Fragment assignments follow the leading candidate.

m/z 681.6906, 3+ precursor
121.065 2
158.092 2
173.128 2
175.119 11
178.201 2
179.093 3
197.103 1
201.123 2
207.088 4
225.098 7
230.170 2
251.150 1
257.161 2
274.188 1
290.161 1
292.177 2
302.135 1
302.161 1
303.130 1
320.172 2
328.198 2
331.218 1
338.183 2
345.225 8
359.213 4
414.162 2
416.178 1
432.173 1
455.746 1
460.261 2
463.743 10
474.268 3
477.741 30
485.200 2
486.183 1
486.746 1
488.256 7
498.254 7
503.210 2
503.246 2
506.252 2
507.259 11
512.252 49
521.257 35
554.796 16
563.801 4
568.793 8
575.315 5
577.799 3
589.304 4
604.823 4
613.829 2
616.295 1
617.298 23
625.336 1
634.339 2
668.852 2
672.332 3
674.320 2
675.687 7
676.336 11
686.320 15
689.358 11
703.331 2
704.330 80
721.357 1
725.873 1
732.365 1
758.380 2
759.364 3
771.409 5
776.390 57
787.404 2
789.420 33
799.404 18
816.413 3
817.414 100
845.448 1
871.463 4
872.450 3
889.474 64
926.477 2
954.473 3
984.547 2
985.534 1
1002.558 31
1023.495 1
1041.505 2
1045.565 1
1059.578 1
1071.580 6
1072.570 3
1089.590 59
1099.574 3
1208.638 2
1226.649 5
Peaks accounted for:
* 175.119 = y1 +R
* 274.188 = y2 +V
* 345.225 = y3 +A
* 474.268 = y4 +E
* 575.315 = y5 +T
* 689.358 = y6 +N
* 776.390 = y7 +S
* 889.474 = y8 +I
* 1002.558 = y9 +I
* 1089.590 = y10 +S
* 1226.649 = y11 +H
* 613.829 = y11++
* 359.213 = b1 +[+229.1629]-E
* 488.256 = b2 +E
* 617.298 = b3 +E
* 704.330 = b4 +S
* 817.414 = b5 +L
* 954.473 = b6 +H
* 477.741 = b6++
* 1041.505 = b7 +S
* 521.257 = b7++
* 577.799 = b8++ +I
* 634.339 = b9++ +I
* 158.092 = y1-NH3
* 257.161 = y2-NH3
* 328.198 = y3-NH3
* 672.332 = y6-NH3
* 758.380 = y7-H2O
* 759.364 = y7-NH3
* 871.463 = y8-H2O
* 872.450 = y8-NH3
* 984.547 = y9-H2O
* 985.534 = y9-NH3
* 1071.580 = y10-H2O
* 1072.570 = y10-NH3
* 1208.638 = y11-H2O
* 604.823 = y11-H2O++
* 686.320 = b4-H2O
* 799.404 = b5-H2O
* 1023.495 = b7-H2O
* 512.252 = b7-H2O++
* 568.793 = b8-H2O++
* 625.336 = b9-H2O++
* 668.852 = b10-H2O++
* 725.873 = b11-H2O++
* 331.218 = a1
* 460.261 = a2
* 589.304 = a3
* 676.336 = a4
* 789.420 = a5
* 926.477 = a6
* 675.687 = p-H2O+++
* 173.128 = internal-SL-CO
* 197.103 = internal-HS-CO
* 201.123 = internal-SL
* 207.088 = internal-HS-H2O
* 225.098 = internal-HS
* 251.150 = internal-LH
* 302.135 = internal-TEA
* 303.130 = internal-SNT
* 320.172 = internal-SLH-H2O
* 338.183 = internal-SLH
* 416.178 = internal-NTEA
* 432.173 = internal-SNTE
* 230.170 = cleaved tag
Match: [+229.1629]-EEESLHSIISNTEAVR
Confidence: 0.99
Modified residues: a TMT 6/10/11-plex tag on the N-terminus | Chemical formula: C83[13C]4H144N23[15N]O32 | Precursor mass error: +0.8 ppm | Intensity explained: 89% | Backbone bonds with an ion: 15 of 15 | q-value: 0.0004 | Protein's organism: Mus musculus

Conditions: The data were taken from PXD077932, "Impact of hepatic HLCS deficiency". The sample was taken from Mus musculus. Experimental condition: run type: fraction series; material: liver; genotype: Hlcs floxed; time: 24 h fasted; tmt mix: eGFP-injected control and iCre-injected Hlcs liver knockout; fraction: 21. The enzyme used for digestion was trypsin. Fragmentation by HCD; spectra measured on Orbitrap Fusion Lumos.